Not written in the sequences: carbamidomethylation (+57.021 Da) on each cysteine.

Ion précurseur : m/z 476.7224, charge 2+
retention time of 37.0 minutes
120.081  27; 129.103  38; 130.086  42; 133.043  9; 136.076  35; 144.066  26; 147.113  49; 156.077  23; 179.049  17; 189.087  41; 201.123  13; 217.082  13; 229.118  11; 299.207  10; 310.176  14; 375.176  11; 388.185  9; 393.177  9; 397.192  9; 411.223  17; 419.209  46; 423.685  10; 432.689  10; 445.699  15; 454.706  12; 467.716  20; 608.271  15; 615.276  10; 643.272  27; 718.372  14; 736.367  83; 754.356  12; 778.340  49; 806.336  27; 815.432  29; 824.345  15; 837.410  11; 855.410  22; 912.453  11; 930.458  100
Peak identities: no assignments
Leading candidate: no confident match
Precursor neutral mass: 951.430 Da

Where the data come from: Species listed for the study: Lathyrus oleraceus and Aspergillus oryzae RIB40. The study asks how spore inoculum size affects solid-state fermentation of whole yellow pea by Aspergillus oryzae, grown for 7 days. Aqueous extracts of colonized peas from different inoculum sizes were compared by secretome proteomics, alongside enzyme assays, colonization, biomass loss and sporulation. Sample details: material: aqueous extract of colonized pea; time: 7 days; medium: whole yellow pea (solid-state fermentation). Protein digestion was performed with trypsin. Analysis was carried out on Orbitrap Exploris 480.